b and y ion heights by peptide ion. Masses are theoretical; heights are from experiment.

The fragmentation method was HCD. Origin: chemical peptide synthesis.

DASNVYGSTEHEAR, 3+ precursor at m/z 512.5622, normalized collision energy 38
> [175.119,0.409] = y1
> [187.071,0.847] = b2
> [246.156,0.376] = y2
> [256.632,0.152] = y4(2+)
> [274.103,0.117] = b3
> [375.199,0.213] = y3
> [415.194,0.282] = y7(2+)
> [443.704,0.507] = y8(2+)
> [512.258,0.751] = y4
> [525.236,0.624] = y9(2+)
> [574.770,0.075] = y10(2+)
> [641.300,0.263] = y5
> [742.348,0.225] = y6
> [829.380,0.258] = y7
> [886.401,1.000] = y8
> [1049.465,0.509] = y9

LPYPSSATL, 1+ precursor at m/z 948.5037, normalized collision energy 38
> [211.144,1.000] = b2
> [233.150,0.353] = y2
> [374.207,0.245] = b3
> [471.260,0.140] = b4
> [558.292,0.059] = b5
> [575.304,0.744] = y6
> [738.367,0.079] = y7
> [835.420,0.068] = y8

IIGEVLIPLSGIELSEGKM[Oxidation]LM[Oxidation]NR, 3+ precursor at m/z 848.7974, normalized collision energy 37
> [175.119,0.210] = y1
> [227.175,1.000] = b2
> [284.197,0.449] = b3
> [289.162,0.107] = y2
> [413.239,0.474] = b4
> [512.308,0.619] = b5
> [549.281,0.073] = y4
> [625.392,0.216] = b6
> [670.321,0.054] = y11(2+)
> [696.317,0.043] = y5
> [755.374,0.054] = y13(2+)
> [798.890,0.149] = y14(2+)
> [855.432,0.065] = y15(2+)
> [881.433,0.170] = y7
> [903.958,0.500] = y16(2+)
> [960.500,0.076] = y17(2+)
> [1010.476,0.069] = y8
> [1097.508,0.230] = y9
> [1210.592,0.143] = y10
> [1339.634,0.143] = y11
> [1509.740,0.093] = y13
> [1806.909,0.068] = y16

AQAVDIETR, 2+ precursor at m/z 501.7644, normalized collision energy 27
> [175.119,0.016] = y1
> [200.103,0.512] = b2
> [271.140,0.235] = b3
> [276.167,0.062] = y2
> [366.698,0.009] = y6(2+)
> [370.208,0.027] = b4
> [402.217,0.004] = y7(2+)
> [405.209,0.057] = y3
> [466.246,0.023] = y8(2+)
> [485.235,0.020] = b5
> [518.293,0.120] = y4
> [598.320,0.003] = b6
> [633.320,0.342] = y5
> [732.389,0.316] = y6
> [803.426,1.000] = y7
> [931.484,0.004] = y8

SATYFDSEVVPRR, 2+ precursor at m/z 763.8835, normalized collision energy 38
> [159.076,0.389] = b2
> [175.119,0.733] = y1
> [260.124,0.597] = b3
> [331.220,0.008] = y2
> [378.230,0.032] = y6(2+)
> [421.746,1.000] = y7(2+)
> [423.187,0.046] = b4
> [428.273,0.349] = y3
> [479.259,0.046] = y8(2+)
> [527.341,0.109] = y4
> [552.793,0.115] = y9(2+)
> [570.256,0.012] = b5
> [626.410,0.161] = y5
> [634.325,0.160] = y10(2+)
> [684.849,0.143] = y11(2+)
> [720.367,0.040] = y12(2+)
> [842.484,0.236] = y7
> [957.511,0.156] = y8
> [1104.580,0.156] = y9
> [1267.643,0.047] = y10
> [1352.648,0.054] = b12
> [1368.691,0.010] = y11

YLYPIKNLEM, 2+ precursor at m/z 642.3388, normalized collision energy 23
> [150.058,0.198] = y1
> [277.155,0.739] = b2
> [279.101,0.051] = y2
> [422.733,0.112] = y7(2+)
> [440.218,0.377] = b3
> [504.265,0.554] = y8(2+)
> [567.813,0.166] = b9(2+)
> [634.323,0.078] = y5
> [747.407,0.055] = y6
> [844.460,1.000] = y7
> [1005.577,0.178] = b8
> [1007.523,0.478] = y8
> [1134.619,0.227] = b9

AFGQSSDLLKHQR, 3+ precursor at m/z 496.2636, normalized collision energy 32
> [175.119,0.051] = y1
> [219.113,0.120] = b2
> [220.622,0.013] = y3(2+)
> [276.134,0.017] = b3
> [284.669,0.006] = y4(2+)
> [303.178,0.070] = y2
> [341.211,0.008] = y5(2+)
> [397.753,0.049] = y6(2+)
> [404.193,0.003] = b4
> [440.236,0.206] = y3
> [455.267,0.026] = y7(2+)
> [498.783,0.071] = y8(2+)
> [542.299,0.312] = y9(2+)
> [568.331,0.166] = y4
> [606.328,0.071] = y10(2+)
> [634.839,1.000] = y11(2+)
> [681.415,0.101] = y5
> [708.373,0.083] = y12(2+)
> [794.500,0.064] = y6
> [909.526,0.047] = y7
> [996.559,0.057] = y8
> [1083.591,0.132] = y9